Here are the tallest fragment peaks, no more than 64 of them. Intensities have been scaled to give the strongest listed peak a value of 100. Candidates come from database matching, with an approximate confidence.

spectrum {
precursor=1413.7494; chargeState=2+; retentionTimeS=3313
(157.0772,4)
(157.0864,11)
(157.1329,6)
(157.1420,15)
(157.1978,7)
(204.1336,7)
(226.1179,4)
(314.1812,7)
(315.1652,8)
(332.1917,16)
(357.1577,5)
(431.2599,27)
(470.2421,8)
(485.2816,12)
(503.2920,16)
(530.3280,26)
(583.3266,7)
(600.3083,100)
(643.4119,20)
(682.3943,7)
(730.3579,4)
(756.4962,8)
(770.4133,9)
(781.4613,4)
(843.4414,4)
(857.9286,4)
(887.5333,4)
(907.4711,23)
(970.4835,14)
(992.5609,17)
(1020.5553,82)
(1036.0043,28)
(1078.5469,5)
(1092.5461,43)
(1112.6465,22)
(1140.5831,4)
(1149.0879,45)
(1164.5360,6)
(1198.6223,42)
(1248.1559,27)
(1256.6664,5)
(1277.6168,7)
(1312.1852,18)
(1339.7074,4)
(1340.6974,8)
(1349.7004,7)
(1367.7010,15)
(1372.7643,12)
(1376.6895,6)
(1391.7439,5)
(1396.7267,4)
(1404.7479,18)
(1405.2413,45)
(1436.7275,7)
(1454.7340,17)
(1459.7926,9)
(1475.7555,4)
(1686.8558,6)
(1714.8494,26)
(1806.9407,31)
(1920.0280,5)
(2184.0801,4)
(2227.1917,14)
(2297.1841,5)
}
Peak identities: 204.1336 = y2+, 226.1179 = int(PQ), 314.1812 = y3-H2O+, 315.1652 = y3-NH3+, 332.1917 = y3+, 357.1577 = int(PQM), 431.2599 = y4+, 470.2421 = int(PQMI), 485.2816 = b4+, 530.3280 = y5+, 583.3266 = int(PQMII), 600.3083 = b5+, 643.4119 = y6+, 682.3943 = int(PQMIIV), 730.3579 = int(PYPQMI), 756.4962 = y7+, 770.4133 = b7+, 857.9286 = b15++, 887.5333 = y8+, 907.4711 = b8+, 970.4835 = b17++, 992.5609 = a9+, 1020.5553 = b9+, 1036.0043 = b18++, 1092.5461 = b19++, 1112.6465 = y10+, 1140.5831 = b20-NH3++, 1149.0879 = b20++, 1198.6223 = b21++, 1248.1559 = b22++, 1312.1852 = b23++, 1339.7074 = a12+, 1340.6974 = b24++, 1349.7004 = b12-H2O+, 1367.7010 = b12+, 1372.7643 = y12+, 1404.7479 = precursor-H2O++, 1405.2413 = precursor-NH3++, 1436.7275 = b13-H2O+, 1454.7340 = b13+, 1459.7926 = y13+, 1686.8558 = a15+, 1714.8494 = b15+, 1806.9407 = y16+, 1920.0280 = y17+, 2184.0801 = b19+, 2227.1917 = y20+, 2297.1841 = b20+
ID: TLNRN(+0.98)GLHLPSYSPYPQMIIVVQGK, 98%
PTMs: deamidation on N5
Theoretical neutral mass: 2825.4898 Da
Error: -2.0 ppm
Matched intensity: 89%
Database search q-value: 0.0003
Protein: Cupin type-1 domain-containing protein (GLYMA_13G123500, A0A0R0GMV1)
Residues: 75-99
Measured neutral mass: 2825.484 Da

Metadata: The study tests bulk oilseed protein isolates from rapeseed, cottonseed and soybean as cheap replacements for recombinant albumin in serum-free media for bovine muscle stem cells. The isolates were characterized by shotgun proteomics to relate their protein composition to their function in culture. Alkaline extraction (pH 12.5), acid precipitation (pH 4.5), resolubilization at pH 7.2, 3 kDa ultrafiltration; DTT/IAA, S-trap trypsin digestion; nanoLC C18 100-min gradient, Orbitrap Exploris 480 DDA. The sample: organism: Glycine max; material: soybean protein isolate; extract: alkaline extraction, acid precipitation, soluble at pH 7.2, ultrafiltration 3 kDa. The protease here was trypsin. Data were collected with HCD fragmentation on Orbitrap Exploris 480.